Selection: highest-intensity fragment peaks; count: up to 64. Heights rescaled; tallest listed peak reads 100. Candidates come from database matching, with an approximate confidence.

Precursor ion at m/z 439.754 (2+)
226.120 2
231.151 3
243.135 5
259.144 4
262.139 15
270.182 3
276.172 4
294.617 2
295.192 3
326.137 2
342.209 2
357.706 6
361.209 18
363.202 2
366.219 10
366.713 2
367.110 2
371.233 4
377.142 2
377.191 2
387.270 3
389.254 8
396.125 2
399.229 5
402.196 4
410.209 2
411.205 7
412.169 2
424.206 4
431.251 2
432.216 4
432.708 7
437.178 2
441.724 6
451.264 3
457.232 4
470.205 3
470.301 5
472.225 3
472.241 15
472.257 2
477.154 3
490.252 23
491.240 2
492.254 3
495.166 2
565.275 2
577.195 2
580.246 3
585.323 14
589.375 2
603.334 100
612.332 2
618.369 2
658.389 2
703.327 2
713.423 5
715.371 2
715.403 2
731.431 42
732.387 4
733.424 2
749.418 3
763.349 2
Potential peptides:
* FKIEVDK, 0.99
Theoretical neutral mass: 877.4909 Da | Intensity explained: 69% | Cleavages seen: 6 of 6 | Observed mass: 877.493 Da | Residues the ladder does not order: none
Fragment matches:
m/z 243.14: int IE
m/z 259.14: b2-17
m/z 262.14: y2
m/z 276.17: b2
m/z 357.71: y6-17^2
m/z 361.21: y3
m/z 366.22: y6^2
m/z 389.25: b3
m/z 457.23: int IEVD
m/z 470.30: int KIEV
m/z 472.24: y4-18
m/z 490.25: y4
m/z 585.32: y5-18
m/z 603.33: y5
m/z 713.42: y6-18
m/z 715.37: b6-17
m/z 731.43: y6
m/z 732.39: b6

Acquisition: In terms of species, the sample is from Adineta vaga. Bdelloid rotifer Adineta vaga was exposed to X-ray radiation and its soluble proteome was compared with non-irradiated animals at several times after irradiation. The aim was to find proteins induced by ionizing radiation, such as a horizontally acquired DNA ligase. Experimental condition: material: whole animal soluble protein extract. The enzyme used for digestion was trypsin. What were the spectra measured on? timsTOF Pro.